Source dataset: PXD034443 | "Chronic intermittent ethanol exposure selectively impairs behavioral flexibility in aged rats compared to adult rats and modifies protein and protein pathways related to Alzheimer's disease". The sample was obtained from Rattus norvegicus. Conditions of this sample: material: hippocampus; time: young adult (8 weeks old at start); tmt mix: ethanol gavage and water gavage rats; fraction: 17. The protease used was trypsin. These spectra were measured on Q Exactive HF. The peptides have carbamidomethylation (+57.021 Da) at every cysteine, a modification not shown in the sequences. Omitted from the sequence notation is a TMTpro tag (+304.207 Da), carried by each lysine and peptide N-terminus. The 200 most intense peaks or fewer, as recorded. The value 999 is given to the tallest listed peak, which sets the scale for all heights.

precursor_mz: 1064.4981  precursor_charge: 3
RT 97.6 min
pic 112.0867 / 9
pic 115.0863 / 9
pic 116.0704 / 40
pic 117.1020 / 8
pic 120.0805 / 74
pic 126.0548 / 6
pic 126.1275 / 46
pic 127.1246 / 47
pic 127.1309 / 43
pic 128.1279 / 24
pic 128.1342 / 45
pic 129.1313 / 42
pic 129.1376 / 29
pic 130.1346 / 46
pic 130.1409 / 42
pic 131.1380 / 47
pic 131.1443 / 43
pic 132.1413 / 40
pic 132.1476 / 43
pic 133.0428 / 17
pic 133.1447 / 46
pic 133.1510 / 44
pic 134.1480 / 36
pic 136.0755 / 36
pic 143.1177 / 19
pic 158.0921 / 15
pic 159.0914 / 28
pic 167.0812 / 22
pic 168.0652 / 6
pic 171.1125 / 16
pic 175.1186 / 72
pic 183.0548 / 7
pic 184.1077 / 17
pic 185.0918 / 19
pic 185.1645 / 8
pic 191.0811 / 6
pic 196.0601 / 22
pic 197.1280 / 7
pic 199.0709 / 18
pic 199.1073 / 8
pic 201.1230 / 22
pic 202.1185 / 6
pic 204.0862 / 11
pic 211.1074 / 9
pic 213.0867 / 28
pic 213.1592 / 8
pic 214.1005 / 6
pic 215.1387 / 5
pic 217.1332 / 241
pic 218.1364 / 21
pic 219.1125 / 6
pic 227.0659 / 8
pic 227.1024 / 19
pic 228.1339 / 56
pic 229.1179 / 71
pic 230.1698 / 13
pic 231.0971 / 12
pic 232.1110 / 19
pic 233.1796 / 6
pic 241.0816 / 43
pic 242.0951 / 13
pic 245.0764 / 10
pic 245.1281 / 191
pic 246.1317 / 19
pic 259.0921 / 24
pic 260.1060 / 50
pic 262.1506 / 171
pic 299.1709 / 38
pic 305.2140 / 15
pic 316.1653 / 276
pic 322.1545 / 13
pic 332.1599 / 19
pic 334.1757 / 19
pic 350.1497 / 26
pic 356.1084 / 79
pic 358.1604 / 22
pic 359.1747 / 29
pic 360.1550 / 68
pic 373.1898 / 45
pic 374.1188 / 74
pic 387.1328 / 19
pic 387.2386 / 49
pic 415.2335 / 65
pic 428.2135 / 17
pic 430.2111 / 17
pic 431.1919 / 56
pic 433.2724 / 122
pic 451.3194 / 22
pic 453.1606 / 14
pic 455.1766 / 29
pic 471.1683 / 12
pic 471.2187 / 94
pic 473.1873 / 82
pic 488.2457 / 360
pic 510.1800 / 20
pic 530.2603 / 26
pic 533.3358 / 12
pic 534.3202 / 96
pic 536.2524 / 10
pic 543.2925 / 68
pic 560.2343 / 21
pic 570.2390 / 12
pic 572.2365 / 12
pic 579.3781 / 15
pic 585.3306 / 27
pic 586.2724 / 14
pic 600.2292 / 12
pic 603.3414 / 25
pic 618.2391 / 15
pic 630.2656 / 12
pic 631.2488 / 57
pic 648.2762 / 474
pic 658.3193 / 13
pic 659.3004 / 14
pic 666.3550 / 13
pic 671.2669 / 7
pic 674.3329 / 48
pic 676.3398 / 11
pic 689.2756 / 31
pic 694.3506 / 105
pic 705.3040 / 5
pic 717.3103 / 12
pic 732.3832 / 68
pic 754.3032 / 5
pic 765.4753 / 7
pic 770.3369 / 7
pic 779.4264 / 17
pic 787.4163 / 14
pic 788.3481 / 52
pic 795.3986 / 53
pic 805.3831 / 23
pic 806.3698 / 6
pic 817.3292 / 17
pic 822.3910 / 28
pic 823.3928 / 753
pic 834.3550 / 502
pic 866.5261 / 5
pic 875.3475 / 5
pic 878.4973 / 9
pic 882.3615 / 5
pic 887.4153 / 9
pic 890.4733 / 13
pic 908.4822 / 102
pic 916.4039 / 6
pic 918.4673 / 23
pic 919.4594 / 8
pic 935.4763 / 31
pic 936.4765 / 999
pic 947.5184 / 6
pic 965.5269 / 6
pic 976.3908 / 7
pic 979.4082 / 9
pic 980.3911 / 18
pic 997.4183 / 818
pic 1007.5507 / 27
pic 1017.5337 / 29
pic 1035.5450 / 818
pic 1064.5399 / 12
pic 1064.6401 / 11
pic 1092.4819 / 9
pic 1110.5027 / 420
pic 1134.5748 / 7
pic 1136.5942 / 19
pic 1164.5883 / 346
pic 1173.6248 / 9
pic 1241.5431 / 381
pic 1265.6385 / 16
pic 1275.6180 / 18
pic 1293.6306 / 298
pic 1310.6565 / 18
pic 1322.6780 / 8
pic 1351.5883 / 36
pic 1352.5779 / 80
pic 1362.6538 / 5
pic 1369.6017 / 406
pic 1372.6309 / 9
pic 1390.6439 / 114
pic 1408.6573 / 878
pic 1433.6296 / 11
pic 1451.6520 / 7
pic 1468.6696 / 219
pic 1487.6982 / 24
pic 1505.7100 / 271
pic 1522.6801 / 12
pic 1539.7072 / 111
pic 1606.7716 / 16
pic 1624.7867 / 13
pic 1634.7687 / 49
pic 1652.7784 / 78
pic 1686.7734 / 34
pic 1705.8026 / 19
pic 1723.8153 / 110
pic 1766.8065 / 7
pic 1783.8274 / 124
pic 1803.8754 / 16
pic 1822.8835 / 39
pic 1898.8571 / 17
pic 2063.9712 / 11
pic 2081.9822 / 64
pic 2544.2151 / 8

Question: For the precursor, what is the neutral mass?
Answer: The neutral mass is 3190.472 Da, from (m/z − 1.00728) × 3.

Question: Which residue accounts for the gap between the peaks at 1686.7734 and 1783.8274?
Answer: That is a gap of 97.0540, so it matches proline (P) (residue mass 97.0528).

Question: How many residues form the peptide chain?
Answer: It has 23 residues.

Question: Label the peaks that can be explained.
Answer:
- 175.1186: y1
- 262.1506: y2
- 488.2457: y4
- 648.2762: y5
- 834.3550: y6
- 997.4183: y7
- 1110.5027: y8
- 1241.5431: y9
- 1369.6017: y10
- 1468.6696: y11
- 1539.7072: y12
- 1686.7734: y13
- 1783.8274: y14
- 1898.8571: y15
- 433.2724: b1
- 534.3202: b2
- 694.3506: b3
- 823.3928: b4
- 936.4765: b5
- 1035.5450: b6
- 1164.5883: b7
- 1293.6306: b8
- 1408.6573: b9
- 1505.7100: b10
- 1652.7784: b11
- 1723.8153: b12
- 1822.8835: b13
- 2081.9822: b15
- 2544.2151: b18
- 158.0921: y1-NH3
- 471.2187: y4-NH3
- 630.2656: y5-H2O
- 631.2488: y5-NH3
- 817.3292: y6-NH3
- 979.4082: y7-H2O
- 980.3911: y7-NH3
- 1092.4819: y8-H2O
- 1351.5883: y10-H2O
- 1352.5779: y10-NH3
- 1451.6520: y11-NH3
- 1522.6801: y12-NH3
- 1766.8065: y14-NH3
- 676.3398: b3-H2O
- 805.3831: b4-H2O
- 806.3698: b4-NH3
- 918.4673: b5-H2O
- 919.4594: b5-NH3
- 1017.5337: b6-H2O
- 1275.6180: b8-H2O
- 1390.6439: b9-H2O
- 1487.6982: b10-H2O
- 1634.7687: b11-H2O
- 1705.8026: b12-H2O
- 2063.9712: b15-H2O
- 666.3550: a3
- 795.3986: a4
- 908.4822: a5
- 1007.5507: a6
- 1136.5942: a7
- 1265.6385: a8
- 1624.7867: a11
- 143.1177: AV-CO internal
- 171.1125: AV internal
- 185.0918: DP-CO internal
- 185.1645: IV-CO internal
- 199.1073: PE-CO internal
- 201.1230: VE-CO internal
- 211.1074: VE-H2O internal
- 213.0867: DP internal
- 213.1592: IV internal
- 217.1332: PF-CO internal
- 219.1125: FA internal
- 227.0659: ED-H2O internal
- 227.1024: PE internal
- 228.1339: VQ internal
- 229.1179: VE internal
- 231.0971: EE-CO internal
- 232.1110: QM-CO internal
- 241.0816: EE-H2O internal
- 245.0764: ED internal
- 245.1281: PF internal
- 259.0921: EE internal
- 260.1060: QM internal
- 299.1709: AVQ internal
- 316.1653: PFA internal
- 322.1545: YW-CO internal
- 350.1497: YW internal
- 356.1084: EED-H2O internal
- 358.1604: VEE internal
- 359.1747: VQM internal
- 360.1550: DPF internal
- 373.1898: QMI internal
- 374.1188: EED internal
- 387.1328: CPE internal
- 415.2335: PFAV internal
- 430.2111: AVQM internal
- 431.1919: DPFA internal
- 471.1683: EEDP internal
- 473.1873: VEED internal
- 510.1800: YWC internal
- 536.2524: QMIY internal
- 543.2925: PFAVQ internal
- 674.3329: PFAVQM internal
- 112.0867: R-NH3 immonium
- 120.0805: F immonium
- 133.0428: C(cam) immonium
- 136.0755: Y immonium
- 159.0914: W immonium
- 305.2140: tag ion
- 126.1275: reporter
- 127.1246: reporter
- 127.1309: reporter
- 128.1279: reporter
- 128.1342: reporter
- 129.1313: reporter
- 129.1376: reporter
- 130.1346: reporter
- 130.1409: reporter
- 131.1380: reporter
- 131.1443: reporter
- 132.1413: reporter
- 132.1476: reporter
- 133.1447: reporter
- 133.1510: reporter
- 134.1480: reporter
- 218.1364: PF-CO internal M+1
- 246.1317: PF internal M+1

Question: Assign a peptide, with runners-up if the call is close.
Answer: QTCEIVEEDPFAVQMIYWCPESR (99%)

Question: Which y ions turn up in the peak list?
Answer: y1, y2, y4, y5, y6, y7, y8, y9, y10, y11, y12, y13, y14 and y15.

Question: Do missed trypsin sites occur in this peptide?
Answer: Missed sites: 0.

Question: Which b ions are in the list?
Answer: b1, b2, b3, b4, b5, b6, b7, b8, b9, b10, b11, b12, b13, b15 and b18.

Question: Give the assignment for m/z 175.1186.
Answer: The annotation at m/z 175.1186 is y1, which stands for the last residue (R), charge 1+.